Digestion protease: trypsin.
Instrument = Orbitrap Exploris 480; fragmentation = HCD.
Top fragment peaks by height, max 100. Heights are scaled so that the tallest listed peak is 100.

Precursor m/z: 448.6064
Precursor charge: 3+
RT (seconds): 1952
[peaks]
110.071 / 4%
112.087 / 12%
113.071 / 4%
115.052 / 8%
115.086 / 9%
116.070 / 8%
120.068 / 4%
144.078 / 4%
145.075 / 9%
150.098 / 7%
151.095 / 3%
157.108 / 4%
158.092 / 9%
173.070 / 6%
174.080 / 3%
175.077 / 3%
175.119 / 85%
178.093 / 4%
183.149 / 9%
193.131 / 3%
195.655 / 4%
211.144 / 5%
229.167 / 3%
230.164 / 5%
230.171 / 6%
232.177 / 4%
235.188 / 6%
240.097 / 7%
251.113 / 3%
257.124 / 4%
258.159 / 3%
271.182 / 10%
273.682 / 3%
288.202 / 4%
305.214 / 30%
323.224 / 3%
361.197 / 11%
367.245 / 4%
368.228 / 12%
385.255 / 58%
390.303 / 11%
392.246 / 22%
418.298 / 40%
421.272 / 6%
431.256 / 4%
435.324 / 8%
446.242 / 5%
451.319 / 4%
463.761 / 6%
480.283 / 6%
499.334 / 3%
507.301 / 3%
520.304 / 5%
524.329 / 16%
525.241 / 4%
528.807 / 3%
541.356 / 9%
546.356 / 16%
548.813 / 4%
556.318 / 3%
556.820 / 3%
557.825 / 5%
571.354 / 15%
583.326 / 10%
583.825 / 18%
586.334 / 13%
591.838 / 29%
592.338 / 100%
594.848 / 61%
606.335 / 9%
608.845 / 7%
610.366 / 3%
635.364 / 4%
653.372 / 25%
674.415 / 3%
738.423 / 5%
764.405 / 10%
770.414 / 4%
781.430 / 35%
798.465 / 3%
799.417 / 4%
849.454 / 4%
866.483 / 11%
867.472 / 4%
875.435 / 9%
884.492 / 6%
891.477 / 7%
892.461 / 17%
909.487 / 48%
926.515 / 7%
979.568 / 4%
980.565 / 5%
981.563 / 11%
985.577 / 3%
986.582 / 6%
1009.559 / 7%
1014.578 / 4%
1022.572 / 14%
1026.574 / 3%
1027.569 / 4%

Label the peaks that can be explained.
* 175.119 = y1 +R
* 288.202 = y2 +I
* 385.255 = y3 +P
* 193.131 = y3++
* 541.356 = y4 +R
* 271.182 = y4++
* 926.515 = y7 +QQE
* 463.761 = y7++
* 418.298 = b1 +[TMTpro]-L
* 546.356 = b2 +Q
* 674.415 = b3 +Q
* 480.283 = b5++ +ER
* 528.807 = b6++ +P
* 157.108 = y1-H2O
* 158.092 = y1-NH3
* 367.245 = y3-H2O
* 368.228 = y3-NH3
* 524.329 = y4-NH3
* 653.372 = y5-NH3
* 781.430 = y6-NH3
* 909.487 = y7-NH3
* 390.303 = a1
* 112.087 = imm(R-NH3)
* 305.214 = cleaved tag

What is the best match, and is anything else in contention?
[TMTpro]-LQQERPIR (prob. 0.99)

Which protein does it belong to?
Fibrinogen beta chain (FGB, P02675), residues 117 to 124.

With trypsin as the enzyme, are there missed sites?
Count: 0.

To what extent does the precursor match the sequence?
The calculated m/z equals 448.6075; accordingly, the error equals -2.4 ppm.

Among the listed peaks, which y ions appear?
y1, y2, y3, y4 and y7.